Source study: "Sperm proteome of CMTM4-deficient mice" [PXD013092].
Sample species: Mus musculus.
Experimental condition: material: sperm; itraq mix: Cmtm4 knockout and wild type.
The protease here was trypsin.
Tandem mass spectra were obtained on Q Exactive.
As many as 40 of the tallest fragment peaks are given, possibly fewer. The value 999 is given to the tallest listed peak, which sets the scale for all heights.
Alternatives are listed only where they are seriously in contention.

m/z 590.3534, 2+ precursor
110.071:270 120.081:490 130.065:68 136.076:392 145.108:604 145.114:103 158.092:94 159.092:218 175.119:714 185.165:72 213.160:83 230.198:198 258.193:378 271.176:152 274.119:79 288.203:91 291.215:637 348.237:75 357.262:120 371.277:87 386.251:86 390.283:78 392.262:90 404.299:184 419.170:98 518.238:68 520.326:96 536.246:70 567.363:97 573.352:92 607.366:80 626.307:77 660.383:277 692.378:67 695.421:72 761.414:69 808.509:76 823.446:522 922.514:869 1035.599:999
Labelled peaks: y1 at 175.119; y2 at 288.203; y4 at 573.352; y5 at 660.383; y6 at 823.446; y7 at 922.514; b1 at 258.193; b2 at 357.262; b3 at 520.326; y1-NH3 at 158.092; y2-NH3 at 271.176; a1 at 230.198; internal VI-CO at 185.165; internal VI at 213.160; internal SW at 274.119; imm. Y at 136.076; imm. W at 159.092; intact tag at 145.108
Rank 1: (itraq4)-IVYSWVIR 99%
PTMs: an iTRAQ 4-plex tag on the N-terminus; Calculated mass: 1178.6934 Da; Mass error: -0.9 ppm; Bonds covered: 6 of 7; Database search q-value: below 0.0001; Source protein: Probable phospholipid-transporting ATPase IIA (Atp9a, O70228); Neutral mass: 1178.692 Da